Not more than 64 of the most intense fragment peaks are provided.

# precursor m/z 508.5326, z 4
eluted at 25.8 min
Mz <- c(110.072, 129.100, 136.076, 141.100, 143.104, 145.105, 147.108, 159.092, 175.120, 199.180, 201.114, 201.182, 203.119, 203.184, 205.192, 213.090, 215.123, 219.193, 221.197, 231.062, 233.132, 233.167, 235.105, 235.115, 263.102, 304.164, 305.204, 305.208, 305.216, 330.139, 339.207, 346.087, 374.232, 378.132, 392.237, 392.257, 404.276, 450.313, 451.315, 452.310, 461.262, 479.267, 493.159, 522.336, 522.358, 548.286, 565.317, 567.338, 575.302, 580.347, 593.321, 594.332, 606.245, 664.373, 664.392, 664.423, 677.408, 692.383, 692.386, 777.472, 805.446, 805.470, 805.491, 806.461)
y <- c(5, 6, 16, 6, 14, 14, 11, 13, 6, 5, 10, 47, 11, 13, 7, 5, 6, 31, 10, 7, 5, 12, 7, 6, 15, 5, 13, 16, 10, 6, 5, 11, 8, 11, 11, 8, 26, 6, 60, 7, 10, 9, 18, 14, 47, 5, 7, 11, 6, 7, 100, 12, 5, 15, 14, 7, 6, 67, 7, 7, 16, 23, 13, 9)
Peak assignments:
346.09  int. DDD
378.13  int. FDD
392.24  b1
451.32  y1
461.26  b2-H2O
493.16  int. FDDD
522.36  y2
548.29  y7-H2O^2
565.32  a3
575.30  b3-H2O
593.32  b3
664.39  a4
692.39  b4
777.47  a5
805.47  b5
Top candidate: (+304.21)-SSNVLIFDDDVAK(+304.21)
Confidence: near certain
Close rivals: none
PTMs: an iTRAQ 8-plex tag on the N-terminus and an iTRAQ 8-plex tag on K13
Calculated mass: 2030.1145 Da
Share of listed intensity explained: 36%
Order not fixed by the main ion series: S2-N3, I6-V11

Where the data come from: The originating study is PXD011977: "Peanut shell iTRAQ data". organism=Arachis hypogaea. Conditions of this sample: run type: fraction series; material: shell; extract: high-pH reversed-phase peptide fraction; itraq channels: mixed treatment conditions. Proteins were cut into peptides with trypsin. Data were collected on TripleTOF 5600.